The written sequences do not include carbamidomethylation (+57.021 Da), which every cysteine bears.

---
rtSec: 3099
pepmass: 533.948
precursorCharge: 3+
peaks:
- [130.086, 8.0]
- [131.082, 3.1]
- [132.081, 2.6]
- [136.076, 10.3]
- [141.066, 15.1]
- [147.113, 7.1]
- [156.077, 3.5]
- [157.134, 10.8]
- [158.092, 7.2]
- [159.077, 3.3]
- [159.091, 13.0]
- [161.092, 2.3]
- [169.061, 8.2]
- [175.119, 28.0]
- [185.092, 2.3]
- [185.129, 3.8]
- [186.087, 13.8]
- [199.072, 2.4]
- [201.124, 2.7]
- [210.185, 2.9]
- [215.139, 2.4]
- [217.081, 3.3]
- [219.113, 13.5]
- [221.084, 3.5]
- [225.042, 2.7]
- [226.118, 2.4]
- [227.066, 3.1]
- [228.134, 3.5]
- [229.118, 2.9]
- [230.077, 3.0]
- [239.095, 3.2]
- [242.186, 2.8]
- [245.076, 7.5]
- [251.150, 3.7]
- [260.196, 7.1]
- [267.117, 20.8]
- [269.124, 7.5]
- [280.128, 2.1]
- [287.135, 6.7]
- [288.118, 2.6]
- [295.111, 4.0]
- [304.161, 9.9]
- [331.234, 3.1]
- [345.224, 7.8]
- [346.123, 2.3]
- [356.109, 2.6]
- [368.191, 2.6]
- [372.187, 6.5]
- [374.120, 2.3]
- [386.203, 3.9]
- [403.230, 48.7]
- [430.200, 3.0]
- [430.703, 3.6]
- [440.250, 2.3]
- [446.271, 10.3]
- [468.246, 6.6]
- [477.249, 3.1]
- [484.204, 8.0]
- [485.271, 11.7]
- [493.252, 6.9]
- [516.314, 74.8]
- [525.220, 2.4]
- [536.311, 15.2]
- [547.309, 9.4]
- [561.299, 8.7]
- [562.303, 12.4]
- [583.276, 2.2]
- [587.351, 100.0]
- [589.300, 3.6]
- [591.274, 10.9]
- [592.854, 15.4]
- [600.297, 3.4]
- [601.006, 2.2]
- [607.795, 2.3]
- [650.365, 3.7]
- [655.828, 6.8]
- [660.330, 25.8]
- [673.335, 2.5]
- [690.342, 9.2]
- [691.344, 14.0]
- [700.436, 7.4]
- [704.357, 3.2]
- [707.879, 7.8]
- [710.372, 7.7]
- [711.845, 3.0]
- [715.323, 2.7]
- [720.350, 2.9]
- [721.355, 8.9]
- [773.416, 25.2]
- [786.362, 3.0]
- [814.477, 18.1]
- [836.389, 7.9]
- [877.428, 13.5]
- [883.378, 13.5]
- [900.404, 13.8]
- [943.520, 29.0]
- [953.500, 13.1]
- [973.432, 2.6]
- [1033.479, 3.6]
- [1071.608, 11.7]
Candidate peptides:
1) ANDDLKENIAIVER, 99%
Mods: none
Elemental formula: C67H114N20O25
Calculated mass: 1598.8264 Da
Share of listed intensity explained: 53%
Cleavages seen: 12 of 13
Order taken from the database: A1-N2
Annotated peaks: int(IA-CO) (157.13), a2 (158.09), b2-NH3 (169.06), y1 (175.12), int(IA) (185.13), b2 (186.09), int(DL-CO) (201.12), int(NI) (228.13), int(DL) (229.12), int(ND) (230.08), int(LK) (242.19), y2-NH3 (287.14), y2 (304.16), int(KEN) (372.19), y3-NH3 (386.20), y3 (403.23), int(LKEN) (485.27), y4 (516.31), y9++ (536.31), y5 (587.35), y10++ (592.85), y11++ (650.37), y6 (700.44), b13-H2O++ (704.36), y12++ (707.88), b7 (786.36), y7 (814.48), b8-NH3 (883.38), b8 (900.40), y8 (943.52), y9 (1071.61)
Probably mixed in: GTEDELDKYSEALK (3+, m/z 533.26): y1 (147.11), b2 (159.08), y2 (260.20), b3 (288.12), y3 (331.23), y5 (547.31), y6 (710.37), y8 (953.50)

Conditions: The biological material was derived from Mus musculus. The study examines homozygous knock-in mice carrying the myofibrillar myopathy-associated filamin C p.W2711X truncation to uncover mechanisms of sarcomeric lesion formation. Type I and type II fibers were laser-microdissected from soleus muscle of homozygous and wild-type mice and compared by label-free spectral-counting proteomics. Laser microdissection of type I and II soleus fiber sarcoplasm; formic acid lysis, reduction/alkylation, tryptic digestion; ~200 ng peptides on UltiMate 3000 nano LC coupled to Q Exactive, label-free DDA; Mascot search, spectral counting. Recorded for this sample: material: soleus muscle fiber sarcoplasm, laser-microdissected; extract: tryptic digest. The enzyme used for digestion was trypsin. The spectra were recorded on Q Exactive.